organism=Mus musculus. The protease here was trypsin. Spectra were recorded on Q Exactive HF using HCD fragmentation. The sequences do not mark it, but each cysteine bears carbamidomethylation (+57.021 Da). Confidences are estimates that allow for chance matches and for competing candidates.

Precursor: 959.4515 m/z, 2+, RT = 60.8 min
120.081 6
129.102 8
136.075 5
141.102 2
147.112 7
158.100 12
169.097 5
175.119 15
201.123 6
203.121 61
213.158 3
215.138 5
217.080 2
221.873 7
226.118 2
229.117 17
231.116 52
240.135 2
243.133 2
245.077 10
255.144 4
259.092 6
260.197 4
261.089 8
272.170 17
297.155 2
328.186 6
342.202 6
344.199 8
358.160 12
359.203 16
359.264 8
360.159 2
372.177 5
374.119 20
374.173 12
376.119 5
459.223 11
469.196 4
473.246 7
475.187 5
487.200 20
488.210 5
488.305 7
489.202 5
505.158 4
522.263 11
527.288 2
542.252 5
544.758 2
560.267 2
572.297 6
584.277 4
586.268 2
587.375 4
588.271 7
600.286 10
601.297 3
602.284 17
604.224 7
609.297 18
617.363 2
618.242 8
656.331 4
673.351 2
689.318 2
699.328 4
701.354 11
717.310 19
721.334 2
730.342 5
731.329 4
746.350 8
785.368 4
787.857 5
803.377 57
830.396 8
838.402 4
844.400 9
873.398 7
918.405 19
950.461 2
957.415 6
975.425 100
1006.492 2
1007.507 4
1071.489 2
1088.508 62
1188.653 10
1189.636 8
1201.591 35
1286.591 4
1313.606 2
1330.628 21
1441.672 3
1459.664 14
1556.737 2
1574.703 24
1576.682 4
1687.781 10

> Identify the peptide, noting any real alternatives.
MVIDEELLGDGHSYSPR
How sure: very high, 99%

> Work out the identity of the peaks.
975.43 (y9), 1088.51 (y10), 203.12 (a2), 803.38 (y7), 231.12 (b2), 1201.59 (y11), 1574.70 (y14), 1330.63 (y12), 487.20 (int. IDEE), 374.12 (int. DEE), 717.31 (b6), 918.41 (y8), 609.30 (y5), 229.12 (int. ID), 272.17 (y2), 359.20 (y3), 175.12 (y1), 1459.66 (y13), 358.16 (int. IDE), 459.22 (b4), 522.26 (y4), 1687.78 (y15), 245.08 (int. DE), 844.40 (y15++), 830.40 (b7), 746.35 (y6), 344.20 (b3), 588.27 (b5), 201.12 (int. ID-CO), 328.19 (int. VID), 259.09 (int. EE), 957.42 (y9-H2O), 136.08 (Imm-Y), 787.86 (y14++), 488.21 (y9++), 215.14 (int. EL-CO), 372.18 (int. EEL), 730.34 (y13++), 785.37 (y7-H2O), 255.14 (y2-NH3), 213.16 (int. VI), 1441.67 (y13-H2O), 601.30 (y11++), 544.76 (y10++), 217.08 (int. DE-CO), 243.13 (int. EL), 1313.61 (y12-NH3), 689.32 (a6), 721.33 (y13-H2O++), 1071.49 (y10-NH3)

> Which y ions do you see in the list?
y1, y2, y3, y4, y5, y6, y7, y8, y9, y10, y11, y12, y13, y14 and y15.

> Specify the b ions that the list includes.
b2, b3, b4, b5, b6 and b7.

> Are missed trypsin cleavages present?
None were missed.

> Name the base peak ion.
The ion y9 gives the peak at m/z 975.425; it corresponds to the last 9 residues (GDGHSYSPR), charge 1+.